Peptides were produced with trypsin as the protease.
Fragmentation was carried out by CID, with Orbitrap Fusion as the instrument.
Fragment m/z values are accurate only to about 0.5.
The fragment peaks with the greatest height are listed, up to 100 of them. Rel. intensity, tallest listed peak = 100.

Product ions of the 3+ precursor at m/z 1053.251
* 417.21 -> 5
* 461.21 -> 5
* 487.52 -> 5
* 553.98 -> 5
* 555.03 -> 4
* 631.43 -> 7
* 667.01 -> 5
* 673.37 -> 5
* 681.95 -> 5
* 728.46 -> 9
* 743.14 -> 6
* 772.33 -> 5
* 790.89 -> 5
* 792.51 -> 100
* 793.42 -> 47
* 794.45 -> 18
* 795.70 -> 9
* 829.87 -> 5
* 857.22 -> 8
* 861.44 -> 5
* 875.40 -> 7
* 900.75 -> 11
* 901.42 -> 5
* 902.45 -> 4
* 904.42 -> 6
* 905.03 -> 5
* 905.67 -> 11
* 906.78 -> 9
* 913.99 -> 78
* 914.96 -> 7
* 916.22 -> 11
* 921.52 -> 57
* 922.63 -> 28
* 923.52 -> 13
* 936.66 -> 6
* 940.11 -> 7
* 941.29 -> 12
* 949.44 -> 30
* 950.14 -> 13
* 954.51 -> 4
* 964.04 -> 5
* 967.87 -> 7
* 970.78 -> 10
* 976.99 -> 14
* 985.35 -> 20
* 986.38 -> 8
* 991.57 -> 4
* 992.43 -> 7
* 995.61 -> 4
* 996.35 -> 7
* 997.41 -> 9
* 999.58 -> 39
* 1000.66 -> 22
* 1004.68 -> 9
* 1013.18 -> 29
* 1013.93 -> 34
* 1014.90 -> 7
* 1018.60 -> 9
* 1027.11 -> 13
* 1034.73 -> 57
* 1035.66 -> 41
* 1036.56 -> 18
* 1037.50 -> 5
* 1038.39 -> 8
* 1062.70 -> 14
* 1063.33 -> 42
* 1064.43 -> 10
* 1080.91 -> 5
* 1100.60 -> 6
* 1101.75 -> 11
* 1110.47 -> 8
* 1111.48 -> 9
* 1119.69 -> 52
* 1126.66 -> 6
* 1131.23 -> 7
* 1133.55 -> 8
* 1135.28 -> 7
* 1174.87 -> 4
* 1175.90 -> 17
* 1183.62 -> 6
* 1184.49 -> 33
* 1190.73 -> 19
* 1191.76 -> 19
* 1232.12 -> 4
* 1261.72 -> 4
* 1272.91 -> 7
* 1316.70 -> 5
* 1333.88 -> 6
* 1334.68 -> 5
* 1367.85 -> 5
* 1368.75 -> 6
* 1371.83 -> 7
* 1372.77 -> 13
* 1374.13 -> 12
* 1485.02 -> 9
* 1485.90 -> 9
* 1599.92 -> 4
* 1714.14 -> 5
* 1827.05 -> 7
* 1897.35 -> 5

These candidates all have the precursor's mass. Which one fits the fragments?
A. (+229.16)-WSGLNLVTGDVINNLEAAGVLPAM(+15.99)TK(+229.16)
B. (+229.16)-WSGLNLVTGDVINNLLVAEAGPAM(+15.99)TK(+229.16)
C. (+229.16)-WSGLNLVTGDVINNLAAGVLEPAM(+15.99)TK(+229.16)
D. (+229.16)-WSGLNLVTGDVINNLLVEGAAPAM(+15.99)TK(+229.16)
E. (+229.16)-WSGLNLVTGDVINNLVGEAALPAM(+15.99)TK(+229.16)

C
b and y ions matched to peaks: 12 for A, 11 for B, 17 for C, 11 for D and 12 for E.

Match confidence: 0.99
Peak labels:
- 792.51: y5
- 913.99: b15++
- 1034.73: y7
- 921.52: y6
- 793.42: y5 13C
- 1035.66: y7 13C
- 999.58: b7
- 949.44: b16++
- 1013.18: b18++
- 922.63: y6 13C
- 1000.66: b7 13C
- 1190.73: y9
- 1062.70: b19++
- 1485.90: b12 13C
- 1485.02: b12
- 1133.55: y8
- 857.22: b14++
- 631.43: y10++
- 940.11: b16-H2O++
- 1183.62: b21++
- 1100.60: b8
- 673.37: b4
- 667.01: y11++
- 1261.72: y10
- 1174.87: b21-H2O++